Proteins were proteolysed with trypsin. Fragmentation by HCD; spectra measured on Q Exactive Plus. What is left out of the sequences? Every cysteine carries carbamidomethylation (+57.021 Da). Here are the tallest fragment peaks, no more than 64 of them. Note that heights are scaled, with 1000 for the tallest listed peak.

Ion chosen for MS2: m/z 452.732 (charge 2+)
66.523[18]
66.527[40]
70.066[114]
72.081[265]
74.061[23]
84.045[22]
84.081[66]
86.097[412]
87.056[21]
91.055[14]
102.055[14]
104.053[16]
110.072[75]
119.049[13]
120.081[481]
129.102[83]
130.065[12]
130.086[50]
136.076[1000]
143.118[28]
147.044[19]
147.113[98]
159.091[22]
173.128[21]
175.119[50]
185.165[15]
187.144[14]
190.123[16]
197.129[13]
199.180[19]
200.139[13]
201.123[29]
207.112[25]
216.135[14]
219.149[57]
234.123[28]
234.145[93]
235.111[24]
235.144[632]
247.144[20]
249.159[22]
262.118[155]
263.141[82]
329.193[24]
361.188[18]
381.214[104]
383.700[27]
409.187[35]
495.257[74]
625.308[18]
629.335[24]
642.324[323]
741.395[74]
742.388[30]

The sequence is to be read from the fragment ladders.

The precursor at m/z 452.732 with charge 2+ has a neutral mass of 903.449 Da.

The y-ion series, read from the C-terminus, with a start of 19.018 (water plus a proton):
y1 147.113: +128.095 = K
y2 234.145: +87.032 = S
y3 381.214: +147.069 = F
y4 495.257: +114.043 = N
y5 642.324: +147.067 = F
y6 741.395: +99.071 = V
Beyond the last y ion, up to the whole peptide (MH+): 163.06 = Y

Result: YVFNFSK, 903.449 Da (calculated).

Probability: 99%
What each peak is: immonium V (72.081) | immonium K-NH3 (84.081) | immonium N (87.056) | immonium F (120.081) | y1-H2O (129.102) | y1-NH3 (130.086) | immonium Y (136.076) | y1 (147.113) | y2-H2O (216.135) | internal VF-CO (219.149) | internal FN-CO (234.123) | y2 (234.145) | a2 (235.144) | internal VF (247.144) | internal FN (262.118) | b2 (263.141) | internal VFN (361.188) | y3 (381.214) | internal FNF (409.187) | y4 (495.257) | y5 (642.324) | y6 (741.395)